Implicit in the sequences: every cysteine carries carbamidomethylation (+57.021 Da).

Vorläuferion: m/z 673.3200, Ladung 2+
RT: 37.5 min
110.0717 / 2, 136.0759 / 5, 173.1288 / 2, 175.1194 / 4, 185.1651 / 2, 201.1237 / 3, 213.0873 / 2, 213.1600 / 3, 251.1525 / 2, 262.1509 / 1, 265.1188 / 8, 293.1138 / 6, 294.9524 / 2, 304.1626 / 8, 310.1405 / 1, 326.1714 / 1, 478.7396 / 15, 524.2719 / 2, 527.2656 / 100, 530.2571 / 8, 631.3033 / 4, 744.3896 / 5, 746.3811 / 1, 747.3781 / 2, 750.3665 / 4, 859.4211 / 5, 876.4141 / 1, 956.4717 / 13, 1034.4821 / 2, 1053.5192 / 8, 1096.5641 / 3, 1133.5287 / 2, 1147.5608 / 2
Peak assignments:
  175.1194 y1
  304.1626 y2
  530.2571 y4
  631.3033 y5
  744.3896 y6
  859.4211 y7
  956.4717 y8
  478.7396 y8++
  1053.5192 y9
  527.2656 y9++
  293.1138 b2
  265.1188 a2
  213.0873 internal PD
  310.1405 internal PPD
  326.1714 internal PDL
  524.2719 internal PPDLT
  136.0759 immonium Y
Candidate peptides:
  YEPPDLTPEER, almost certain
Modifications: none; Bond coverage: 8 of 10; From protein: Cytohesin-2 (CYTH2, Q99418); Precursor neutral mass: 1344.625 Da; Order not shown by the fragments: Y1-E2, P8-E9

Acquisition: The sample was taken from Homo sapiens. Method used for fragmentation: HCD.